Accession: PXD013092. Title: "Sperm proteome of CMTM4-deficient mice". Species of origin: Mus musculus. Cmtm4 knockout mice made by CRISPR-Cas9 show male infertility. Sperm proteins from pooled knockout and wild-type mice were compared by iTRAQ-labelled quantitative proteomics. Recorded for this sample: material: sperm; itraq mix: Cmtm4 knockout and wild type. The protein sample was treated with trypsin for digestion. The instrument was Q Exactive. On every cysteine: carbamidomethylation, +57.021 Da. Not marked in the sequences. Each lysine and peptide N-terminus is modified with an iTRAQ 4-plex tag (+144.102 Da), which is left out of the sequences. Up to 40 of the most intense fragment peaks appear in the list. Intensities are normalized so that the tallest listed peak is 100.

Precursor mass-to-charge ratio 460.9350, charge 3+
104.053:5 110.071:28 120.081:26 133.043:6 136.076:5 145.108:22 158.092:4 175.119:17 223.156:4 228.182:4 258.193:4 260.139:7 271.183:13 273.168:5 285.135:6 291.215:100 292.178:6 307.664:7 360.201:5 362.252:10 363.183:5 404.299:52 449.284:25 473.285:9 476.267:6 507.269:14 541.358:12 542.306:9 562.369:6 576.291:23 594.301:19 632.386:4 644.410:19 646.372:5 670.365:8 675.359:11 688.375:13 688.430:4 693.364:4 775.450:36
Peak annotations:
- y(1), 291.215
- y(2), 404.299
- y(3), 541.358
- y(3)^2, 271.183
- y(4), 688.430
- b(1), 292.178
- b(3), 507.269
- b(4), 594.301
- b(5), 693.364
- b(4)-H2O, 576.291
- b(5)-H2O, 675.359
- FH internal, 285.135
- immonium H, 110.071
- immonium F, 120.081
- cleaved tag, 145.108
Assignment: FSQSVFHLK
Match confidence: 99%
Theoretical neutral mass: 1379.7805 Da
Intensity explained: 60%
Bond coverage: 7 of 8
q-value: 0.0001
Measured neutral mass: 1379.783 Da